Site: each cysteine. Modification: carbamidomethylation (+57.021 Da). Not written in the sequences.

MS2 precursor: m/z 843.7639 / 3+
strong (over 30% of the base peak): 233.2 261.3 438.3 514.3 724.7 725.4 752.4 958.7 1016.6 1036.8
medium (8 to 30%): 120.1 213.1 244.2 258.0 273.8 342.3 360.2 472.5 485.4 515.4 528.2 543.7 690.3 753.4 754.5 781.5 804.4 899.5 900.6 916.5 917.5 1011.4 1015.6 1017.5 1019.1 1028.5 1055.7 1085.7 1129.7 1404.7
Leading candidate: ETEVSSNQLHSYVN(+0.98)SILIPGVGGK - 40% or something unlisted - 60%
Marked peaks: y3 at 261.3 | y6 at 514.3 | y6++ at 258.0 | y11 at 1055.7 | y14 at 1404.7 | b5++ at 273.8 | b8++ at 438.3 | y3-NH3 at 244.2 | y4-H2O at 342.3 | b2-H2O at 213.1 | b5-H2O at 528.2 | b3 or y4 at 360.2 | y21++ or b20++ at 1085.7 | y6 isotope at 515.4

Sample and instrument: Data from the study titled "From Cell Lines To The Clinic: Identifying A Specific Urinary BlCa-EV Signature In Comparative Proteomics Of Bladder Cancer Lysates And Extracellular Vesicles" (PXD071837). Species sampled: Homo sapiens. Proteins were proteolysed with trypsin. Instrument: Orbitrap Eclipse, HCD. MS2 resolution: low (0.5 m/z tolerance).